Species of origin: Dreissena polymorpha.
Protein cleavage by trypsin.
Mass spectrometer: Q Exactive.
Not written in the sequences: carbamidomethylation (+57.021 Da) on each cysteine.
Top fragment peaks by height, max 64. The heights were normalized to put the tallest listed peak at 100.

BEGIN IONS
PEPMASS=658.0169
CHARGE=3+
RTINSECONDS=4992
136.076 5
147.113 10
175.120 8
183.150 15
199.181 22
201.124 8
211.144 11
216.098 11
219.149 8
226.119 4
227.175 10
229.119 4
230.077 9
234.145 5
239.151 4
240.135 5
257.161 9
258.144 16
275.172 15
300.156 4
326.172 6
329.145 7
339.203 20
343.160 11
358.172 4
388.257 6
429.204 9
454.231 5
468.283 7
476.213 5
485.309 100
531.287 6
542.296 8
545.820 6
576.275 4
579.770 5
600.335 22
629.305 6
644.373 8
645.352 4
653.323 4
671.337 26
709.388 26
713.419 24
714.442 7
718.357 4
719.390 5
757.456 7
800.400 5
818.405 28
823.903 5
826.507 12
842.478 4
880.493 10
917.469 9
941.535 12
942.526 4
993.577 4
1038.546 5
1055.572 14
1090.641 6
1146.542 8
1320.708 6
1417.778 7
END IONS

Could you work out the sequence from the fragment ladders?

The precursor appears at m/z 658.0169 with charge 3+; its neutral mass is 1971.029 Da.

From a start of water plus a proton (19.018), the y ions read from the C-terminal end:
y1 147.113: +128.095 = K
y2 275.172: +128.059 = Q
y3 388.257: +113.085 = L/I
y4 485.309: +97.052 = P
y5 600.335: +115.026 = D
y6 713.419: +113.084 = L/I
y7 826.507: +113.088 = L/I
y8 941.535: +115.028 = D
y9 1055.572: +114.037 = N
Gap between the last y ion and the whole peptide (MH+): 916.46 = a gap, not read here

Take a proton (1.007) as the start and read the b series from the N-terminus:
b 358.172: +357.165 = a gap, not read here
b 542.296: +184.124 = possibly A + L/I (order not shown)
b 671.337: +129.041 = E
b 818.405: +147.068 = F
b 917.469: +99.064 = V
b 1146.542: +229.073 = possibly D + N (order not shown)

What the steps support is [357.165][184.124]EFVNDLLDPLQK; they leave the rest open. L = Leu or Ile.

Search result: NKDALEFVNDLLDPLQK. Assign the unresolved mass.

NKD accounts for the 357.165 gap (calc. 357.165).
AL accounts for the 184.124 gap (calc. 184.121).
Total: 1971.031 Da calculated, 1971.029 Da from the precursor.

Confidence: 99%
Ion assignments:
- 147.11: y1+
- 183.15: int(PL-CO)
- 199.18: int(LL-CO)
- 201.12: int(DL-CO)
- 211.14: int(PL)
- 226.12: b2-NH3+
- 227.18: int(LL)
- 229.12: int(DL)
- 230.08: int(ND)
- 257.16: y2-H2O+
- 258.14: y2-NH3+
- 275.17: y2+
- 300.16: int(DAL)
- 326.17: int(LDP)
- 329.15: int(VND)
- 339.20: int(PLQ)
- 343.16: int(NDL)
- 358.17: b3+
- 388.26: y3+
- 454.23: int(DPLQ)
- 468.28: y4-NH3+
- 476.21: int(FVND)
- 485.31: y4+
- 542.30: b5+
- 600.34: y5+
- 653.32: b6-H2O+
- 671.34: b6+
- 713.42: y6+
- 800.40: b7-H2O+
- 818.41: b7+
- 826.51: y7+
- 917.47: b8+
- 941.54: y8+
- 1038.55: y9-NH3+
- 1055.57: y9+
- 1146.54: b10+